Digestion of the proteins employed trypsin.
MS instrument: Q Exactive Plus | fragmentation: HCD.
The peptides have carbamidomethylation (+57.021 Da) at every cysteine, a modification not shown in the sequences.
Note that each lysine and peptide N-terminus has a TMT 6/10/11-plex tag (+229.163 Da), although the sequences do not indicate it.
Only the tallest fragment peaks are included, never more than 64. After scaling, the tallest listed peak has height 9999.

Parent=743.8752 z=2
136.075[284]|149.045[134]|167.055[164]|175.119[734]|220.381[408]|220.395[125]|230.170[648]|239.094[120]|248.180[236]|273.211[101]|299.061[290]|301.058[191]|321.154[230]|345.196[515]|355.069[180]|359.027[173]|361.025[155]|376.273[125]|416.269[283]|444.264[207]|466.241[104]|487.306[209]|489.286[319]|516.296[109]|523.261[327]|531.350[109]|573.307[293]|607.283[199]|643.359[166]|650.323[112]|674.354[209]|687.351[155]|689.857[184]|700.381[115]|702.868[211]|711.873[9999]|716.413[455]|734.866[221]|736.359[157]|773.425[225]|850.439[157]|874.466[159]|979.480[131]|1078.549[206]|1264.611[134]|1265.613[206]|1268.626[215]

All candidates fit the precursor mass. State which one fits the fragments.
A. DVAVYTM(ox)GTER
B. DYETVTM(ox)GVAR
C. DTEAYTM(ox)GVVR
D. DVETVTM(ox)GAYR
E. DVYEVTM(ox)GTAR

Option D: DVETVTM(ox)GAYR. Matched b and y fragment ions: 3 for A, 5 for B, 2 for C, 8 for D and 4 for E.

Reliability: secure, 99%
Assignments: y(1) = 175.119 | y(4) = 466.241 | b(1) = 345.196 | b(2) = 444.264 | b(3) = 573.307 | b(4) = 674.354 | b(5) = 773.425 | b(6) = 874.466 | y(2)-NH3 = 321.154 | y(6)-CH4SO = 650.323 | y(8)-CH4SO = 850.439 | y(9)-CH4SO = 979.480 | y(10)-CH4SO = 1078.549 | a(2) = 416.269 | prec-CH4SO 2+ = 711.873 | prec-H2O 2+ = 734.866 | Y immonium = 136.075 | tag ion = 230.170